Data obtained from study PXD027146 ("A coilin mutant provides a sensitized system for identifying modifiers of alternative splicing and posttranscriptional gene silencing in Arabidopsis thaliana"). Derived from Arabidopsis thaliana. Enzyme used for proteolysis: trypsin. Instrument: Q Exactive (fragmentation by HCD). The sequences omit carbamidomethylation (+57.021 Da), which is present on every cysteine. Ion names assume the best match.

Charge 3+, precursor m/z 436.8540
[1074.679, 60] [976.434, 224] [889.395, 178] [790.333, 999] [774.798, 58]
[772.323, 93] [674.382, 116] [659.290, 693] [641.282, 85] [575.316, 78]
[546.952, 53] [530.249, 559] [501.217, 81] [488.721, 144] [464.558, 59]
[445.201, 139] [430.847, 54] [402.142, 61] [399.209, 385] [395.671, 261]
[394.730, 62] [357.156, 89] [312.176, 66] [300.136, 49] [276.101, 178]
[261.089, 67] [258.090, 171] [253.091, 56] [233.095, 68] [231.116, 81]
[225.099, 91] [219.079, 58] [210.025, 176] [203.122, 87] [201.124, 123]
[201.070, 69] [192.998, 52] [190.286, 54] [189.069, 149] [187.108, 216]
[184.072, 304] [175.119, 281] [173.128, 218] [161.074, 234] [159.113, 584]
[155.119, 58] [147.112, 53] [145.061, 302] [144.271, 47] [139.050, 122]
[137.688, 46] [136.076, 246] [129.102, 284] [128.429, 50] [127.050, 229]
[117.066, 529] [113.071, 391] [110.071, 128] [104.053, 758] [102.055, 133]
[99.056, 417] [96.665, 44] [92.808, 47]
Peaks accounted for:
102.055  immonium E
104.053  immonium M
110.071  immonium H
117.066  a2
127.050  b2-H2O
145.061  b2
159.113  int SV-CO
161.074  int GM-CO
175.119  y1
184.072  b3-H2O
187.108  int SV
189.069  int GM
201.070  int MS-H2O
203.122  int VM-CO
219.079  int MS
225.099  int SH
231.116  int VM
233.095  int ME-CO
258.090  int SGM-H2O
261.089  int ME
276.101  int SGM
312.176  y2
395.671  y6++
399.209  y3
402.142  b5-H2O
430.847  precursor-H2O+++
445.201  y7++
488.721  y8++
501.217  b6-H2O
530.249  y4
641.282  y5-H2O
659.290  y5
772.323  y6-H2O
790.333  y6
889.395  y7
976.434  y8
Putative peptide: GSGMSVMEMSHR 0.99
Modifications: none; Calculated monoisotopic mass: 1307.5421 Da; Precursor error: -1.4 ppm; Share of listed intensity explained: 74%; Backbone bonds with an ion: 9 of 11; Measured neutral mass: 1307.540 Da; Residues the ladder does not order: G1-S2, G3-M4